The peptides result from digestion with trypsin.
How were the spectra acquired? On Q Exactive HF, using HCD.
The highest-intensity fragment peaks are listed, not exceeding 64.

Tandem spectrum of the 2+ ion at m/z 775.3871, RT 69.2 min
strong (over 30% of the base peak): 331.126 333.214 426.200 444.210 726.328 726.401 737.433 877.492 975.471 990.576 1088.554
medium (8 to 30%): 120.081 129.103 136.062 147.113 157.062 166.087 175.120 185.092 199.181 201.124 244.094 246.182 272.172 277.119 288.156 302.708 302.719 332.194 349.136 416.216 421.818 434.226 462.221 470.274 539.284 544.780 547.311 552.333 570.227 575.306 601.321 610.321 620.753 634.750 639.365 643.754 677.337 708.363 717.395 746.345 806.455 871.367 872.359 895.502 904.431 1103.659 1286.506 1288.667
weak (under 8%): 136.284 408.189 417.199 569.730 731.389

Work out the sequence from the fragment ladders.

The precursor appears at m/z 775.3871 with charge 2+; its neutral mass is 1548.760 Da.

Starting from water plus a proton (19.018), the y series reads from the C-terminus:
y1 147.113: +128.095 = K
y2 246.182: +99.069 = V
y3 333.214: +87.032 = S
y? 737.433: +404.219 = a gap, not read here
y? 904.431: +166.998 = S(+79.97)
y? 975.471: +71.040 = A
y? 1088.554: +113.083 = L/I
y? 1288.667: +200.113 = possibly L/I + S, or T + V
MH+ minus the last y ion: 261.10 = possibly F + N

Stepping through the b ions from the N-terminus, beginning from a proton (1.007):
b? 349.136: +348.129 = a gap, not read here
b? 462.221: +113.085 = L/I
b? 575.306: +113.085 = L/I

Joining the ladders at b 349.136 and y 1288.667: 87.03 = S

These steps get as far as {261.10}SLLAS[Phospho]{404.219}SVK, leaving the gaps open. Mass does not tell L from I, so L stands for either.

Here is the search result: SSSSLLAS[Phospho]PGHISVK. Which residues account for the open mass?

261.10 Da is SSS, whose residues add up to 261.096.
404.219 Da is PGHI, whose residues add up to 404.217.
The peptide's calculated mass is 1548.755 Da.

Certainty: very strong
Assignments: 129.103 is y1-H2O | 147.113 is y1 | 157.062 is b2-H2O | 201.124 is int(SL) | 244.094 is b3-H2O | 246.182 is y2 | 288.156 is int(SSL) | 331.126 is b4-H2O | 333.214 is y3 | 349.136 is b4 | 434.226 is a5 | 444.210 is b5-H2O | 462.221 is b5 | 544.780 is y10^2 | 547.311 is a6 | 552.333 is y11-H3PO4^2 | 575.306 is b6 | 601.321 is y11^2 | 639.365 is y13-H3PO4^2 | 726.401 is precursor-H3PO4^2 | 737.433 is y7 | 806.455 is y8-H3PO4 | 877.492 is y9-H3PO4 | 904.431 is y8 | 975.471 is y9 | 990.576 is y10-H3PO4 | 1088.554 is y10 | 1103.659 is y11-H3PO4 | 1288.667 is y12